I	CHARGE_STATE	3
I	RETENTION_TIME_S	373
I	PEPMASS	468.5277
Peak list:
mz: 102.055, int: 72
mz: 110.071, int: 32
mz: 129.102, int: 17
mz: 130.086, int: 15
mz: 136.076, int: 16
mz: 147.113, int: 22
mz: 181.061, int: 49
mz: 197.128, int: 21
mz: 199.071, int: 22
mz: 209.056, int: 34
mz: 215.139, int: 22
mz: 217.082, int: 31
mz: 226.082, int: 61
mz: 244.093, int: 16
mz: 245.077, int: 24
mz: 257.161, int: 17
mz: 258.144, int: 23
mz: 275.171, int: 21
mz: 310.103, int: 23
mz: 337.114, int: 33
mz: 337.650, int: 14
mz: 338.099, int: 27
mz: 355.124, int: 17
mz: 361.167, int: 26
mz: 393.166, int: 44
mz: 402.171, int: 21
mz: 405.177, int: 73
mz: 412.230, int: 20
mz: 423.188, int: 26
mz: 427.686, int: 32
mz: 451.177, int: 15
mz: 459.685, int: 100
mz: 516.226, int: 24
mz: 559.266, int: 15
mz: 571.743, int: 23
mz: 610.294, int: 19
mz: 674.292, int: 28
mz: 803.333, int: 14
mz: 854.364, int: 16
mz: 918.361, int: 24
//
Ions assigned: [(102.055, "a1"), (110.071, "imm. H"), (129.102, "y1-H2O"), (130.086, "y1-NH3"), (147.113, "y1"), (217.082, "internal DE-CO"), (226.082, "b2-H2O"), (244.093, "b2"), (245.077, "internal DE"), (257.161, "y2-H2O"), (258.144, "y2-NH3"), (275.171, "y2"), (337.650, "y5 2+"), (355.124, "b3-H2O"), (393.166, "y6-H2O 2+"), (402.171, "y6 2+"), (412.230, "y3"), (427.686, "y7-CH4SO 2+"), (459.685, "y7 2+"), (516.226, "y8 2+"), (559.266, "y4"), (571.743, "y9-H2O 2+"), (610.294, "y5-CH4SO"), (674.292, "y5"), (803.333, "y6"), (854.364, "y7-CH4SO"), (918.361, "y7")]
Peptide matches: {"ENELDEDM(+15.99)HQK": "highly likely, 90%"}
Mods: oxidation on M8 | Mass error: -4.1 ppm | Explained intensity: 66% | Cleavages seen: 9 of 10 | Protein: Phenazine biosynthesis-like domain-containing protein (PBLD, P30039) | Residues: 27-37 | Taxon: Homo sapiens

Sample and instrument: Species of origin: Homo sapiens. The sample: method: Q Exactive, LC-MS/MS. Fragmented using HCD.